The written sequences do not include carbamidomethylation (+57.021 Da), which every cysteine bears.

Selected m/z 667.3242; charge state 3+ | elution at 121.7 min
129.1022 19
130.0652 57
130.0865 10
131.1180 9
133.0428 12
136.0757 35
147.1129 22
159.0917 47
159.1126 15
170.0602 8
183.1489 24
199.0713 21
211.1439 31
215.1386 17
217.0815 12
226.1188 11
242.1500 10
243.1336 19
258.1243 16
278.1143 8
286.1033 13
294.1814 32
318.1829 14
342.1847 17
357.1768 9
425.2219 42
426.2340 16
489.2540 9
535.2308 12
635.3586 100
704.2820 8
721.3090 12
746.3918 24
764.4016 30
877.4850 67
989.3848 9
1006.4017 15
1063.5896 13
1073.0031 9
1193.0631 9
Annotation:
y1-H2O 129.10
y1-NH3 130.09
imm(Y) 136.08
y1 147.11
imm(W) 159.09
PI-CO internal 183.15
SE-H2O internal 199.07
PI internal 211.14
LE-CO internal 215.14
SE internal 217.08
LE internal 243.13
b2 258.12
YN internal 278.11
y2 294.18
y5^2 318.18
PIM internal 342.18
y3 425.22
PIMF internal 489.25
b4 535.23
y5 635.36
b5-NH3 704.28
b5 721.31
y6-H2O 746.39
y6 764.40
y7 877.49
b8-H2O 1006.40
y9 1063.59
Match: WAYNWSESVLEPIMFK, 99%
Formula: C96H134N20O25S; Theoretical neutral mass: 1998.9550 Da; Precursor error: -2.1 ppm; Intensity explained: 78%; Cleavages seen: 10 of 15; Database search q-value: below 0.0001; Taxon: Trichoplusia ni; Measured neutral mass: 1998.951 Da; Residues whose order the peaks leave open: W1-A2, Y3-N4, S6-E7, S8-V9, P12-I13

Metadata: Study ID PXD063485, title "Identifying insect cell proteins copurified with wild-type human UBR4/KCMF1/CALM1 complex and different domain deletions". The sample analysed here came from Trichoplusia ni. The sample: strain: High Five cells; material: purified recombinant human UBR4/KCMF1/CALM1 complex with copurified insect proteins; extract: HisTrap affinity and size-exclusion purification. Digested with trypsin. Peptides were fragmented with HCD and the spectra were recorded on Orbitrap Exploris 480.